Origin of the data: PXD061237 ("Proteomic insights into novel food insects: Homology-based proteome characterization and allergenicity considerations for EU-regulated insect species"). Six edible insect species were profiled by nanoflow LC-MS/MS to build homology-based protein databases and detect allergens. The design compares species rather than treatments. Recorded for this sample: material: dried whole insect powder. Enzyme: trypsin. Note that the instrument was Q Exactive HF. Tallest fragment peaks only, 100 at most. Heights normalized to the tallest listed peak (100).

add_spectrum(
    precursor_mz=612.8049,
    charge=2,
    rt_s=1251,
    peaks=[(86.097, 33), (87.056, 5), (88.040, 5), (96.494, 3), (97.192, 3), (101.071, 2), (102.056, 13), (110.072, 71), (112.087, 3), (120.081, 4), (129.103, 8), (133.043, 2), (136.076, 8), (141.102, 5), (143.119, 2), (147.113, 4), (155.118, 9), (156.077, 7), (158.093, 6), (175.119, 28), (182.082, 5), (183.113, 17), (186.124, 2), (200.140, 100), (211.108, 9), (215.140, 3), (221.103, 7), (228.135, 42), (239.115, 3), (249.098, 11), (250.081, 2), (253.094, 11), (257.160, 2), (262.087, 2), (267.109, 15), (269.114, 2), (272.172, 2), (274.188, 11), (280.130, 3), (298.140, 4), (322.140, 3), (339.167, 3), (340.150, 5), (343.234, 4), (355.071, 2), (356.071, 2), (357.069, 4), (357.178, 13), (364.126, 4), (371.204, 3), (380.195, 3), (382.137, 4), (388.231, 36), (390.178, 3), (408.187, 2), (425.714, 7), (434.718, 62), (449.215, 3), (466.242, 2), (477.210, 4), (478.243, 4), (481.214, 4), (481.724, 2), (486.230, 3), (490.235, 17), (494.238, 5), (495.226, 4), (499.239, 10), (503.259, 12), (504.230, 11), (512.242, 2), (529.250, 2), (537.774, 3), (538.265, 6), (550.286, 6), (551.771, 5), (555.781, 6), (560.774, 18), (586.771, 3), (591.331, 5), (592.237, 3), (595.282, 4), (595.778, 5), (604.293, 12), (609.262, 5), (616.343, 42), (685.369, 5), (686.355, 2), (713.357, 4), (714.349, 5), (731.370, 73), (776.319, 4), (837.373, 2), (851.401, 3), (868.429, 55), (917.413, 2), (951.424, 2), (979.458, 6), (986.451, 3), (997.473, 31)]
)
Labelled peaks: 175.119 [y1]; 274.188 [y2]; 388.231 [y3]; 503.259 [y4]; 616.343 [y5]; 731.370 [y6]; 868.429 [y7]; 434.718 [y7++]; 997.473 [y8]; 499.239 [y8++]; 555.781 [y9++]; 228.135 [b2]; 357.178 [b3]; 494.238 [b4]; 609.262 [b5]; 837.373 [b7]; 951.424 [b8]; 158.093 [y1-NH3]; 257.160 [y2-NH3]; 371.204 [y3-NH3]; 486.230 [y4-NH3]; 713.357 [y6-H2O]; 714.349 [y6-NH3]; 851.401 [y7-NH3]; 425.714 [y7-H2O++]; 979.458 [y8-H2O]; 490.235 [y8-H2O++]; 211.108 [b2-NH3]; 339.167 [b3-H2O]; 340.150 [b3-NH3]; 477.210 [b4-NH3]; 592.237 [b5-NH3]; 87.056 [a1]; 200.140 [a2]; 466.242 [a4]; 604.293 [prec-NH3++]; 239.115 [internal EH-CO]; 249.098 [internal EH-H2O]; 253.094 [internal HD]; 267.109 [internal EH]; 364.126 [internal EHD-H2O]; 380.195 [internal LEH]; 382.137 [internal EHD]; 86.097 [imm(L/I)]; 88.040 [imm(D)]; 102.056 [imm(E)]; 110.072 [imm(H)]; 112.087 [imm(R-NH3)]
Interpretation: NLEHDLDNVR [0.99]
Formula: C50H81N17O19; Monoisotopic mass: 1223.5895 Da; Precursor error: +4.7 ppm; Protein match: Myosin heavy chain isoform L (Mhc, A0A1B1NJ80); Position in protein: 1342-1351; Measured neutral mass: 1223.595 Da; Stretches of unproven order: none